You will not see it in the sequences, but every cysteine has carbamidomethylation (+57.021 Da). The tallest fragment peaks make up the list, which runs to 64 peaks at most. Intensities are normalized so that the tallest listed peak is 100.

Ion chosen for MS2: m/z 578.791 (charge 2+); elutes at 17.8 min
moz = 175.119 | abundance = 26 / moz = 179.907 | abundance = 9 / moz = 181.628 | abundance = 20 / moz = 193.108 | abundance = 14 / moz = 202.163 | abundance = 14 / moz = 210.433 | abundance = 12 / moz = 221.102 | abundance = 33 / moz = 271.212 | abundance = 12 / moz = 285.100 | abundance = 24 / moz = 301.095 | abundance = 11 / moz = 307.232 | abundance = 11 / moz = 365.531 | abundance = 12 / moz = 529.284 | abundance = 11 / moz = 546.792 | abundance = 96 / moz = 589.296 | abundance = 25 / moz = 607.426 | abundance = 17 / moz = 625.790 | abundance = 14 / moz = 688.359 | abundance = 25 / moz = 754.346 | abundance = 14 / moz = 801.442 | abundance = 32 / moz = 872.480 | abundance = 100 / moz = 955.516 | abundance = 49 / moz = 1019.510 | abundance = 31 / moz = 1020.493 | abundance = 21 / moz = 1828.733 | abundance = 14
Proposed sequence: HM(ox)AIVGELDR
Assignment confidence: very strong
Alternatives: none
Formula: C48H81N15O16S
Matched intensity: 70%
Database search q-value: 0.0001
Precursor neutral mass: 1155.567 Da
Order not fixed by the main ion series: G6-E7, L8-D9
Labelled peaks:
moz = 175.119 | abundance = 26 | ann = y1 / moz = 179.907 | abundance = 9 | ann = ? / moz = 181.628 | abundance = 20 | ann = ? / moz = 193.108 | abundance = 14 | ann = ? / moz = 202.163 | abundance = 14 | ann = ? / moz = 210.433 | abundance = 12 | ann = ? / moz = 221.102 | abundance = 33 | ann = b2-CH4SO / moz = 271.212 | abundance = 12 | ann = ? / moz = 285.100 | abundance = 24 | ann = b2 / moz = 301.095 | abundance = 11 | ann = ? / moz = 307.232 | abundance = 11 | ann = ? / moz = 365.531 | abundance = 12 | ann = ? / moz = 529.284 | abundance = 11 | ann = ? / moz = 546.792 | abundance = 96 | ann = precursor-CH4SO++ / moz = 589.296 | abundance = 25 | ann = y5 / moz = 607.426 | abundance = 17 | ann = ? / moz = 625.790 | abundance = 14 | ann = ? / moz = 688.359 | abundance = 25 | ann = y6 / moz = 754.346 | abundance = 14 | ann = b7 / moz = 801.442 | abundance = 32 | ann = y7 / moz = 872.480 | abundance = 100 | ann = y8 / moz = 955.516 | abundance = 49 | ann = y9-CH4SO / moz = 1019.510 | abundance = 31 | ann = y9 / moz = 1020.493 | abundance = 21 | ann = ? / moz = 1828.733 | abundance = 14 | ann = ?

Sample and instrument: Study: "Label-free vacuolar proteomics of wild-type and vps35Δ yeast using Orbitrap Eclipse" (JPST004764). Species of origin: Saccharomyces cerevisiae. Proteins were subjected to digestion with trypsin. Run on Orbitrap Eclipse, fragmented with HCD.